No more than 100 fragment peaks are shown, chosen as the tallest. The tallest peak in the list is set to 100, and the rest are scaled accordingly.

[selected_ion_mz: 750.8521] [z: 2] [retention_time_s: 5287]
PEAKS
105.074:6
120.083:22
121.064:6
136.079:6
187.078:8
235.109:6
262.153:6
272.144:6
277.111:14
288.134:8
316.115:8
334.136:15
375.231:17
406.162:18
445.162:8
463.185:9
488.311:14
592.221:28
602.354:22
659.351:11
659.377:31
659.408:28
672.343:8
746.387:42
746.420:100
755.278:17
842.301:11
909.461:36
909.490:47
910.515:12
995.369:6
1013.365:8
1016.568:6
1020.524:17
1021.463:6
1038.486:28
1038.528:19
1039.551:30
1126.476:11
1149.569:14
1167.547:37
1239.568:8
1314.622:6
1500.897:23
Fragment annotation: y2 +SR at 262.15; y3 +L at 375.23; y4 +L at 488.31; y5 +N at 602.35; y6 +G at 659.38; y7 +S at 746.42; y8 +Y at 909.49; y9 +E at 1038.53; y10 +E at 1167.55; y11 +F at 1314.62; b3 +ADF at 334.14; b4 +E at 463.19; b5 +E at 592.22; b6 +Y at 755.28; b7 +S at 842.30; b9 +GN at 1013.37; b10 +L at 1126.48; b11 +L at 1239.57; y9-H2O at 1020.52; y10-H2O at 1149.57; b4-H2O at 445.16; b9-H2O at 995.37; F immonium at 120.08
Top candidate: ADFEEYSGNLLSR
Est. probability: 0.99
Modified residues: none | Calculated mass: 1499.6892 Da | Mass error: +0.3 ppm | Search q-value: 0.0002 | Protein: Heat shock 70 kDa protein 4 (D915_008102, A0A4E0R492) | Protein positions: 297-309 | Taxon: Fasciola hepatica

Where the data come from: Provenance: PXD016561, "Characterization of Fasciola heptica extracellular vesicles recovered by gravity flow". Derived from Fasciola hepatica. The proteins had been digested by trypsin.